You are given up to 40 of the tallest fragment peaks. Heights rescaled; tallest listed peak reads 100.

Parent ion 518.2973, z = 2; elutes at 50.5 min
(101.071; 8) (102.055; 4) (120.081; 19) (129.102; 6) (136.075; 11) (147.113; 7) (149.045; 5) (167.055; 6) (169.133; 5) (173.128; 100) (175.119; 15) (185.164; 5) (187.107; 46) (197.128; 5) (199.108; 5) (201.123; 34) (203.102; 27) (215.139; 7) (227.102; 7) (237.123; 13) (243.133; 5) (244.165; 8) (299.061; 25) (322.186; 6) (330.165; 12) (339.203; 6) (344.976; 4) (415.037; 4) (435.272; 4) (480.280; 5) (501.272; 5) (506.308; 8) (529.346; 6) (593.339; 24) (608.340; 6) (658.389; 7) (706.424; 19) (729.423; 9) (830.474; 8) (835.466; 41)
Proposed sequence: SIELSALFR
Posterior probability: 99%
Intensity explained: 54% | Cleavages seen: 7 of 8 | Precursor neutral mass: 1034.580 Da | Order taken from the database: S1-I2
Peak assignments: imm. E = 102.055 | imm. F = 120.081 | a_2 = 173.128 | y_1 = 175.119 | b_2 = 201.123 | int. IE-CO = 215.139 | int. IE = 243.133 | y_2 = 322.186 | b_3 = 330.165 | y_3 = 435.272 | y_4 = 506.308 | y_5 = 593.339 | y_6 = 706.424 | y_7 = 835.466

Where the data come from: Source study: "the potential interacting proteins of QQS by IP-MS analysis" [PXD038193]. organism=Arabidopsis thaliana. Conditions of this sample: material: anthers; time: flower stage 12-15; genotype: QQS overexpression (35S:QQS-GFP); extract: anti-GFP immunoprecipitation. Proteins were cut into peptides with trypsin. The instrument in this experiment was LTQ; ions were fragmented by HCD.